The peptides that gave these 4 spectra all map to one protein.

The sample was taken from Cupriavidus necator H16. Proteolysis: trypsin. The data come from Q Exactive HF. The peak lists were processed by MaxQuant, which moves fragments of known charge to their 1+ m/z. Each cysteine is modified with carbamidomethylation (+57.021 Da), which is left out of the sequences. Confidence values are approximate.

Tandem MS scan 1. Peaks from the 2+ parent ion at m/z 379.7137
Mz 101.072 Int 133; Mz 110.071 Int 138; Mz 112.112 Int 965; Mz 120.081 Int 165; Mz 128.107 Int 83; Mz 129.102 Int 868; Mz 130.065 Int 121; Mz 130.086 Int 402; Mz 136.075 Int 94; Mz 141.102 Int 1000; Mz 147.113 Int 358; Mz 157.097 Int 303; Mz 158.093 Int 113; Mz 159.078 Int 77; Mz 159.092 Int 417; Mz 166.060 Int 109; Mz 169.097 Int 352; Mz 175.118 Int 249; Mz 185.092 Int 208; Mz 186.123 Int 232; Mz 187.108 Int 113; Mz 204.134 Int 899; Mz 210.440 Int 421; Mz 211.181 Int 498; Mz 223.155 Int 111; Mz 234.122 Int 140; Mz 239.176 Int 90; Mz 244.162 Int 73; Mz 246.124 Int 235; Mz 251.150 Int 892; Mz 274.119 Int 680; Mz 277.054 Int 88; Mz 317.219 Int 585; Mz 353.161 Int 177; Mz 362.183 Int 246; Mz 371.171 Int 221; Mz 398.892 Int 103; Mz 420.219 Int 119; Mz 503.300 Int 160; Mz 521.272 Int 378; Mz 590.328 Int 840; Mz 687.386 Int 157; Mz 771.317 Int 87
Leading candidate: APSWLGK, 99%
Fragment annotation: y1 at 147.113; y2 at 204.134; y3 at 317.219; y4 at 503.300; y5 at 590.328; y6 at 687.386; b2 at 169.097; y1-H2O at 129.102; y1-NH3 at 130.086; y2-H2O at 186.123; y2-NH3 at 187.108; a2 at 141.102; int(PSW-H2O) at 353.161; int(PSW) at 371.171; imm. W at 159.092

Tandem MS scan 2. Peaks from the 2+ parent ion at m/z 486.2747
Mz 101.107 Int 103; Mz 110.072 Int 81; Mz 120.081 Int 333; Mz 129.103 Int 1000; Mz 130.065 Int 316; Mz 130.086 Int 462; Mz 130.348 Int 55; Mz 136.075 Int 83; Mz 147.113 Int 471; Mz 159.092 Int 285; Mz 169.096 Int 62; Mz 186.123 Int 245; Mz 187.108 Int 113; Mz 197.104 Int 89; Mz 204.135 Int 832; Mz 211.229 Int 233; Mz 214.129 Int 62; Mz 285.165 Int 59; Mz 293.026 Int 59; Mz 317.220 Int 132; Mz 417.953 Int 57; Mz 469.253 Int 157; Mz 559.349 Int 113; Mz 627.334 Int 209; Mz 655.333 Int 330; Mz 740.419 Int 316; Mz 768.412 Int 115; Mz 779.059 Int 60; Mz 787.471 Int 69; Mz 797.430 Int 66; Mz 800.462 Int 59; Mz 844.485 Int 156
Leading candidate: GRAPSWLGK, 99%
Fragment annotation: y1 at 147.113; y2 at 204.135; y3 at 317.220; b2 at 214.129; b3 at 285.165; b5 at 469.253; b6 at 655.333; b7 at 768.412; y1-H2O at 129.103; y1-NH3 at 130.086; y2-H2O at 186.123; y2-NH3 at 187.108; y7-H2O at 740.419; b2-NH3 at 197.104; a6 at 627.334; int(AP) at 169.096; imm. K at 101.107; imm. W at 159.092

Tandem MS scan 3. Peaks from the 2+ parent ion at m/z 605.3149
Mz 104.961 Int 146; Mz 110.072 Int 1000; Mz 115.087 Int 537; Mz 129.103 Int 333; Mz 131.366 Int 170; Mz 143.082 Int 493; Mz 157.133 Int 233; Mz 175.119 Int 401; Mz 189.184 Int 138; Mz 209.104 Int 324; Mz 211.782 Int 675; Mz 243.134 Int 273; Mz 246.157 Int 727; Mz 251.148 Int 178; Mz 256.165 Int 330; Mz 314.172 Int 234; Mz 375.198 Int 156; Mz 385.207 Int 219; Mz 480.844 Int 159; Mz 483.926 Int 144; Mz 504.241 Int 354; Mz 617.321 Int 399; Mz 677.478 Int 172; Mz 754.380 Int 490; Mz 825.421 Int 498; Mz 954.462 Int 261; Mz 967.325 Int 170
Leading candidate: AALEAHLEEAR, 99%
Fragment annotation: y1 at 175.119; y2 at 246.157; y3 at 375.198; y4 at 504.241; y5 at 617.321; y6 at 754.380; y7 at 825.421; y8 at 954.462; b2 at 143.082; b3 at 256.165; b4 at 385.207; a2 at 115.087; int(AH) at 209.104; int(LE) at 243.134; int(HL) at 251.148; int(ALE) at 314.172; imm. H at 110.072

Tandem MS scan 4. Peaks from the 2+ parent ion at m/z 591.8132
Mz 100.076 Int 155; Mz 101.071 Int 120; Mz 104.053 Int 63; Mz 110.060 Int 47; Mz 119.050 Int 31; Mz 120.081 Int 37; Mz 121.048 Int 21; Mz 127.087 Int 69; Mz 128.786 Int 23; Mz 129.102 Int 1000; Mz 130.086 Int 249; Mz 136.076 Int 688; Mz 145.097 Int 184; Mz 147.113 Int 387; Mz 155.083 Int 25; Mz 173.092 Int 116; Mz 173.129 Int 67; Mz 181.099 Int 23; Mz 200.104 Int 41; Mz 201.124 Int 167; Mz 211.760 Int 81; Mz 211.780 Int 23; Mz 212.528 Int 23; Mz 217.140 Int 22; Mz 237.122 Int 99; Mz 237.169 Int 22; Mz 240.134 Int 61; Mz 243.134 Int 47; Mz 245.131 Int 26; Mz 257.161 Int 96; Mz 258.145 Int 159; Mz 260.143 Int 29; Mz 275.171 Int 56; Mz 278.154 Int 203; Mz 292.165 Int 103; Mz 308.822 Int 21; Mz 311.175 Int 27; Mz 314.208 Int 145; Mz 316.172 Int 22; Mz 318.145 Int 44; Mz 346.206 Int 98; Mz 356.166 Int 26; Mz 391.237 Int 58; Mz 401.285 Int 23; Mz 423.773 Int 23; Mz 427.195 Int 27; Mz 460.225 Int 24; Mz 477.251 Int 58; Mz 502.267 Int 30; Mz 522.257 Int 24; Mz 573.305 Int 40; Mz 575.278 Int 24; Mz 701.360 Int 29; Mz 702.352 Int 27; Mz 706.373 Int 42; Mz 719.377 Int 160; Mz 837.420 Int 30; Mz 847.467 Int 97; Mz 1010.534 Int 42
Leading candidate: ATYKELMAQK, 99%
Fragment annotation: y1 at 147.113; y2 at 275.171; y3 at 346.206; y4 at 477.251; y6 at 719.377; y7 at 847.467; y8 at 1010.534; b2 at 173.092; b6 at 706.373; b7 at 837.420; y1-H2O at 129.102; y1-NH3 at 130.086; y2-H2O at 257.161; y2-NH3 at 258.145; y4-NH3 at 460.225; y5-NH3 at 573.305; y6-H2O at 701.360; y6-NH3 at 702.352; b2-H2O at 155.083; b3-H2O at 318.145; b5-H2O at 575.278; a2 at 145.097; int(AQ) at 200.104; int(EL) at 243.134; int(LM) at 245.131; int(YK) at 292.165; int(KELM) at 502.267; int(TYKE) at 522.257; imm. Q at 101.071; imm. M at 104.053; imm. Y at 136.076

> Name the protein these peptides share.
H-NS histone family protein (PHG180, Q7WXF4).

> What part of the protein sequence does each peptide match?
ATYKELMAQK (2-11), AALEAHLEEAR (12-22), GRAPSWLGK (84-92), APSWLGK (86-92).

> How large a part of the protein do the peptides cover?
The coverage comes to 30 of 103 residues, or 29%.